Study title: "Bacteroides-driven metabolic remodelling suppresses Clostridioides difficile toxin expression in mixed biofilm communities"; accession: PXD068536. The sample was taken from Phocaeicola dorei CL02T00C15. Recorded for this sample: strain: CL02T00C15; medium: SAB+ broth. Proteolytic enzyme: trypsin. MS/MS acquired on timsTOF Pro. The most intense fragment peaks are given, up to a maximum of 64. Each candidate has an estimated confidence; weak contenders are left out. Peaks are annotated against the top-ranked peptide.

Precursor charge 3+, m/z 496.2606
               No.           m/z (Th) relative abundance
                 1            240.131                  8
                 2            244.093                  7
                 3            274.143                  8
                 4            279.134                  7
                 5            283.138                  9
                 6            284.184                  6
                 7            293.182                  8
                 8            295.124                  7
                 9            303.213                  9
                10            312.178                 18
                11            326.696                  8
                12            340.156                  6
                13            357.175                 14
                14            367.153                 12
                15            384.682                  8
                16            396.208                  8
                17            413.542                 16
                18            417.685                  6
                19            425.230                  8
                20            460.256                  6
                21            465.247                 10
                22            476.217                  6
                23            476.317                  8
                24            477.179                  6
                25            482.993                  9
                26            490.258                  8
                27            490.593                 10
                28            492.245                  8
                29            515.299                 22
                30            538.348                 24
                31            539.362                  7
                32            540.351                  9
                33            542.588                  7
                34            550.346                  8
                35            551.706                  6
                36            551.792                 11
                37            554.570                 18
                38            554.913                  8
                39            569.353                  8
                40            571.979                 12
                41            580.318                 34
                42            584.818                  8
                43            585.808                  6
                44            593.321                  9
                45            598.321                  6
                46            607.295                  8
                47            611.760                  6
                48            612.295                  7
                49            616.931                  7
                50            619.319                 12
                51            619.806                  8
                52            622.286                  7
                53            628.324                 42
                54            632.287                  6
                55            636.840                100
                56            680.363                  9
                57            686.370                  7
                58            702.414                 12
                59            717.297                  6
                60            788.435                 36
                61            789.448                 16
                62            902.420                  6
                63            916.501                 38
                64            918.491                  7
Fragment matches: {"y2 +HR": 312.178, "y4 +LI": 538.348, "y6 +SY": 788.435, "y7 +Q": 916.501, "y8++ +L": 515.299, "y10++ +NE": 636.840, "y11++ +V": 686.370, "y10-NH3++": 628.324, "precursor-H2O+++": 490.258, "int. NEL": 357.175, "int. LQSY": 492.245, "precursor-H2O+++ 13C": 490.593}
Top candidate: DVNELQSYLIHR
Estimated probability: 0.99
Calculated monoisotopic mass: 1485.7576 Da; Precursor error: +1.6 ppm; Explained intensity: 41%; Order not shown by the fragments: N3-E4, S7-Y8, H11-R12